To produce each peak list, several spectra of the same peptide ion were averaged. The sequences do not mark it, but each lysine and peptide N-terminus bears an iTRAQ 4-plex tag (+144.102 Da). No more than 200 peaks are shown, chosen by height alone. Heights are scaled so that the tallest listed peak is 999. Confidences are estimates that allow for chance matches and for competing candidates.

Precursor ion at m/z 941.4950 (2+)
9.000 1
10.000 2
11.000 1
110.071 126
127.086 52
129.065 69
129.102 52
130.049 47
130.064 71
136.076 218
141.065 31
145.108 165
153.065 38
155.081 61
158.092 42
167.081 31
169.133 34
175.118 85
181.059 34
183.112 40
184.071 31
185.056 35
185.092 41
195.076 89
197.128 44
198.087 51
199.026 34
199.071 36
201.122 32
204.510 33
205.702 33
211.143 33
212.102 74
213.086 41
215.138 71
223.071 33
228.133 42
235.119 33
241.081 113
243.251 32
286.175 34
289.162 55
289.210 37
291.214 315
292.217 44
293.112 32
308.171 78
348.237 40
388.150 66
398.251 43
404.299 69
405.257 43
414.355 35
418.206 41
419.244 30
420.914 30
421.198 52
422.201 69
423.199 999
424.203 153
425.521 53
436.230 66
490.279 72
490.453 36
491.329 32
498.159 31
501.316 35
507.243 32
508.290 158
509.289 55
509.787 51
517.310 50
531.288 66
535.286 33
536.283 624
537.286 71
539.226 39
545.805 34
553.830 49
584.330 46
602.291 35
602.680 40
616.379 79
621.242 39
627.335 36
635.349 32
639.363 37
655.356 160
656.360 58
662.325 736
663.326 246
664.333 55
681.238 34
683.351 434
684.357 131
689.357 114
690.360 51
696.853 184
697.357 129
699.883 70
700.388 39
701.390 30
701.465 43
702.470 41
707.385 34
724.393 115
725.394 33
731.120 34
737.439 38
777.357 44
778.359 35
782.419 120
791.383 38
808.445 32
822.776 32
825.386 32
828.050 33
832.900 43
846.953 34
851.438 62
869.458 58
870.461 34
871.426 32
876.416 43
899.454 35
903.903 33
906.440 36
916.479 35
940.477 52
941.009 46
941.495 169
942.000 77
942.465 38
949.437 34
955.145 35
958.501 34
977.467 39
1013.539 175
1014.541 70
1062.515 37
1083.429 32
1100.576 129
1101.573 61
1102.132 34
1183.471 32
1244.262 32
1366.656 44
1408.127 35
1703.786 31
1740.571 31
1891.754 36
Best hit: YDIFVSPNIGTIEGGR
P(correct): 99%
Alternatives: none
Elemental formula: C82[13C]3H132N21[15N]O26
Monoisotopic mass: 1880.9754 Da
Bonds covered: 12 of 15
Residues whose order the peaks leave open: N8-I9, G10-T11
Interpreted peaks: imm Y (136.076); cleaved tag (145.108); y1-NH3 (158.092); int. SP-H2O (167.081); y1 (175.118); int. SP (185.092); int. TI-H2O (197.128); int. PN (212.102); int. TI (215.138); int. NI (228.133); y3 (289.162); b1 (308.171); y4 (418.206); b2 (423.199); b2 13C (424.203); a3 (508.290); a3 13C (509.289); y5 (531.288); b3 (536.283); b3 13C (537.286); a4 (655.356); a4 13C (656.360); b4 (683.351); b4 13C (684.357); y7 (689.357); y7 13C (690.360); b5 (782.419); b6-H2O (851.438); b6 (869.458); b6 13C (870.461); y9-NH3 (899.454); y9 (916.479); parent++ (941.495); parent++ 13C (942.000); y10 (1013.539); y10 13C (1014.541); y11 (1100.576); y11 13C (1101.573)

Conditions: The sample is from Plasmodium falciparum. Fragmentation technique: HCD.